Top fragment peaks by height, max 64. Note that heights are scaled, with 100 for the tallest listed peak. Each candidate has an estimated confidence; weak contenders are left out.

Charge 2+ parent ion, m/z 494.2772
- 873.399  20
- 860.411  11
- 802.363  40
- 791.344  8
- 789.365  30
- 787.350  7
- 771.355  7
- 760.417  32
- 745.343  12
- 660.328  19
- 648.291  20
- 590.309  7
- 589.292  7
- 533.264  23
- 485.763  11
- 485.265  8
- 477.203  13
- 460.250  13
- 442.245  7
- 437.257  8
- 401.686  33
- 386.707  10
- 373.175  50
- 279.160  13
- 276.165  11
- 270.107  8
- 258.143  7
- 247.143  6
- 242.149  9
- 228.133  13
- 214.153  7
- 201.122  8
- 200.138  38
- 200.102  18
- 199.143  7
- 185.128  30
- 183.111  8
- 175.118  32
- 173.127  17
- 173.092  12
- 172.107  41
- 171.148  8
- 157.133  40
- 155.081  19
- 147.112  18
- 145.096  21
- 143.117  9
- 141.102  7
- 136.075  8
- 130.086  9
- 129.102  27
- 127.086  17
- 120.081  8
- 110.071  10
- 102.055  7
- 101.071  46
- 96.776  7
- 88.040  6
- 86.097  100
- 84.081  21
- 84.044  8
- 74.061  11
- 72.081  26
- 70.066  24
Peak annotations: 147.11 -> y1 +K, 590.31 -> y5, 760.42 -> y7 +GL, 437.26 -> y8^2+ +L, 228.13 -> b2 +NL, 129.10 -> y1-H2O, 130.09 -> y1-NH3, 258.14 -> y2-H2O, 200.14 -> a2, 485.27 -> precursor-H2O^2+, 485.76 -> precursor-NH3^2+, 84.04 -> imm(E-H2O), 84.08 -> imm(K-NH3), 86.10 -> imm(L/I), 102.06 -> imm(E)
Shortlist:
#1 NLGLKGEEK: 0.65
Neutral mass: 986.540 Da

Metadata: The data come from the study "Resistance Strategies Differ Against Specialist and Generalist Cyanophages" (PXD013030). Sample details: organism: Synechococcus; treatment: cyanophage infection. Digestion protease: trypsin. The instrument was Q Exactive, and the fragmentation method was HCD.